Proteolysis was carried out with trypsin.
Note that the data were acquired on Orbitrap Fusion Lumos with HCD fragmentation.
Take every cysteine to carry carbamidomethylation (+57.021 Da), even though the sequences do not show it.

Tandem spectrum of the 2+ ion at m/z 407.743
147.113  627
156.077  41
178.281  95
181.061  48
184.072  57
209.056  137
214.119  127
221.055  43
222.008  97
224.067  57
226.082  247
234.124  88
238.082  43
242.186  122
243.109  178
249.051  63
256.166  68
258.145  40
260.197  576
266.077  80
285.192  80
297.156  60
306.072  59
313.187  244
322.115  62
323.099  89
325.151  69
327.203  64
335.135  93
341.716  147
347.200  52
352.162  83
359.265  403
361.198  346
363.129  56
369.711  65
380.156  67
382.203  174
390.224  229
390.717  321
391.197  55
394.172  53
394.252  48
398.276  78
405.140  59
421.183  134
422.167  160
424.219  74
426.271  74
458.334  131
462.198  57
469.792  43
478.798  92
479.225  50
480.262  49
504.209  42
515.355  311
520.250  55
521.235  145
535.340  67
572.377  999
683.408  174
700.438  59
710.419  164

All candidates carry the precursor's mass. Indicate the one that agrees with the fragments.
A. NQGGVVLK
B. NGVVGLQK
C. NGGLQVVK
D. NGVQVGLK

The peptide is NQGGVVLK (A).

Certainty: 99%
Matched peaks: 147.113 = y1; 260.197 = y2; 359.265 = y3; 458.334 = y4; 515.355 = y5; 572.377 = y6; 700.438 = y7; 243.109 = b2; 242.186 = y2-H2O; 683.408 = y7-NH3; 226.082 = b2-NH3; 214.119 = GGV internal; 256.166 = GVV internal; 313.187 = GGVV internal